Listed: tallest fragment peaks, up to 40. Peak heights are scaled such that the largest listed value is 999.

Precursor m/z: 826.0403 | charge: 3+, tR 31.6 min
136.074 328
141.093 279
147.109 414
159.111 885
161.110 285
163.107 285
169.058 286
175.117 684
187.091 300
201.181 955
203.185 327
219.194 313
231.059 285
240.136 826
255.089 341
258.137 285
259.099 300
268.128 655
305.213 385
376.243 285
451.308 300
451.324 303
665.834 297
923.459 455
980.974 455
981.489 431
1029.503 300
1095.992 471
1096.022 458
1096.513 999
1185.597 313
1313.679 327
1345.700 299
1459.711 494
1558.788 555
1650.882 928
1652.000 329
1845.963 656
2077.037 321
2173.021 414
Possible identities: {"[Acetyl]-GSVDDDSSLVEQGLLQDEESRR": "very likely"}
PTMs: acetylation on the N-terminus | Elemental formula: C99H162N30O44 | Theoretical neutral mass: 2475.1361 Da | Mass error: -15.0 ppm | Explained intensity: 34% | Measured neutral mass: 2475.099 Da | Order not fixed by the main ion series: G1-V3, S7-L9, Q12-R21
Fragment ions: 169.058 b2-H2O; 175.117 y1; 268.128 b3-H2O; 665.834 y11++; 923.459 y16++; 980.974 y17++; 1029.503 y18-H2O++; 1096.022 y19++; 1185.597 y10-NH3; 1459.711 y12; 1558.788 y13; 1845.963 y16; 2173.021 y19-H2O

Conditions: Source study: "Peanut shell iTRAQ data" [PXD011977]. The biological material was derived from Arachis hypogaea. Recorded for this sample: run type: fraction series; material: shell; extract: high-pH reversed-phase peptide fraction; itraq channels: mixed treatment conditions. Proteolysis was carried out with trypsin. Spectrometer: TripleTOF 5600.